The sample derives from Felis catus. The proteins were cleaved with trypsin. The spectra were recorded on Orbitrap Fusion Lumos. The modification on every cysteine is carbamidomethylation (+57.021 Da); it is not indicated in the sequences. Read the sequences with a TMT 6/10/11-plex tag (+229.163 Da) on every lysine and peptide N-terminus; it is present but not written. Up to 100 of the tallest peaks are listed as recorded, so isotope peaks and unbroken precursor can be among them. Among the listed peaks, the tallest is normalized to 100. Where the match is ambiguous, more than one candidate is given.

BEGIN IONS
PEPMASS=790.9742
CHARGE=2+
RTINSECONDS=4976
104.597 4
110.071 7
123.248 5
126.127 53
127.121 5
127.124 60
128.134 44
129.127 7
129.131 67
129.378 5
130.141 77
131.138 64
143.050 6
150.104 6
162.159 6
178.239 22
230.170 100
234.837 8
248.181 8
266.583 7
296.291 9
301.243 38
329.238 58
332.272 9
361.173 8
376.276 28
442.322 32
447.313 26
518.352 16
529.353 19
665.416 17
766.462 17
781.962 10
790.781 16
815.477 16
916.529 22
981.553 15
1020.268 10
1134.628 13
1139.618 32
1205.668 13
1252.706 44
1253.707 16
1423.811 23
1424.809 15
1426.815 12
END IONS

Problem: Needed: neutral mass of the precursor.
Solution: The neutral mass is 1579.934 Da, from (m/z − 1.00728) × 2.

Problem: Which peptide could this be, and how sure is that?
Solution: VISASQTFAAK (99%)

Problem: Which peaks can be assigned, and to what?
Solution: y1 +K 376.276, y2 +A 447.313, y3 +A 518.352, y4 +F 665.416, y5 +T 766.462, y7 +SQ 981.553, y9 +SA 1139.618, y10 +I 1252.706, b1 +V 329.238, b2 +I 442.322, b3 +S 529.353, b6 +ASQ 815.477, b7 +T 916.529, b9 +FA 1134.628, b10 +A 1205.668, a1 301.243, parent-H2O^2 781.962, cleaved tag 230.170, tag reporter 126.127, tag reporter 127.121, tag reporter 127.124, tag reporter 128.134, tag reporter 129.127, tag reporter 129.131, tag reporter 130.141, tag reporter 131.138, y10+i 1253.707

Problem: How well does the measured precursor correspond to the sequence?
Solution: From the calculated m/z, 790.9742, an error of -0.1 ppm follows.

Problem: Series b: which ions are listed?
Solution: b1, b2, b3, b6, b7, b9 and b10.